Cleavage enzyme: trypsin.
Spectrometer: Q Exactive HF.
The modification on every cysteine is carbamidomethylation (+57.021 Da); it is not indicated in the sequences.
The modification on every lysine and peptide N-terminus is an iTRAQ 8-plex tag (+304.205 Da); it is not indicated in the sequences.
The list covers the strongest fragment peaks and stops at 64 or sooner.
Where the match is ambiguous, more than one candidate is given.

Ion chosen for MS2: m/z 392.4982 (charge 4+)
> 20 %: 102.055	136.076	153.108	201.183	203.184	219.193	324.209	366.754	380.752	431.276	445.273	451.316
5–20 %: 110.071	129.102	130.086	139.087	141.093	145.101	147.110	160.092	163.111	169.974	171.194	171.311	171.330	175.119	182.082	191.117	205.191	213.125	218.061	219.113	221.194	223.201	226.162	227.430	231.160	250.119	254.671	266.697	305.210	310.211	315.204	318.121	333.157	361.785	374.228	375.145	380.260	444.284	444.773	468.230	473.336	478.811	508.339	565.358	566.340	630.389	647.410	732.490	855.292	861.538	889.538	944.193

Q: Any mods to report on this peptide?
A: None.

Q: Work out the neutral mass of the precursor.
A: Taking the proton mass 1.00728 off the m/z and then multiplying by 4 gives 1565.964 Da.

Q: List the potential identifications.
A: RVSLELGGK [high, 99%]

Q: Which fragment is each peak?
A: [(451.316, "y1"), (226.162, "y1 2+"), (508.339, "y2"), (254.671, "y2 2+"), (565.358, "y3"), (231.160, "b1 2+"), (647.410, "b3"), (324.209, "b3 2+"), (380.752, "b4 2+"), (889.538, "b5"), (445.273, "b5 2+"), (630.389, "b3-NH3"), (315.204, "b3-H2O 2+"), (861.538, "a5"), (102.055, "immonium E"), (305.210, "tag ion")]

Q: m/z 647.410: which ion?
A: That peak, m/z 647.410, is b3: the first 3 residues (RVS), charge 1+.

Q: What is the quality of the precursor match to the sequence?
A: Since the calculated m/z is 392.5001, the error works out to -4.9 ppm.